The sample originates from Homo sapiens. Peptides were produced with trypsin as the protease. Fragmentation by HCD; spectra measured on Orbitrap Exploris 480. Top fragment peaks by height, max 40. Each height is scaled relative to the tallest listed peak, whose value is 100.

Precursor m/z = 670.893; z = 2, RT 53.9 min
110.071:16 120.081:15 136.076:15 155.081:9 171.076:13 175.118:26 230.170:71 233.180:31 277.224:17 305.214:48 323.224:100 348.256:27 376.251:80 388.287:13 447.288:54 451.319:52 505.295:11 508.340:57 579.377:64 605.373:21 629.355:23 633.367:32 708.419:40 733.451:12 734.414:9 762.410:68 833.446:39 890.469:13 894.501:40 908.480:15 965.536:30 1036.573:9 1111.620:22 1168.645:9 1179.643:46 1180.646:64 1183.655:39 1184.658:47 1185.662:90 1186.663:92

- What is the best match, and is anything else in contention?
  [+304.2071]-AAWEAGK[+304.2071] (secure, 99%)

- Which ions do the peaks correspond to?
  305.214 (intact tag) | 348.256 (a1) | 376.251 (b1) | 447.288 (b2) | 451.319 (y1) | 508.340 (y2) | 579.377 (y3) | 605.373 (a3) | 633.367 (b3) | 708.419 (y4) | 734.414 (a4) | 762.410 (b4) | 833.446 (b5) | 890.469 (b6) | 894.501 (y5) | 965.536 (y6)

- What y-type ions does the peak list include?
  y1, y2, y3, y4, y5 and y6.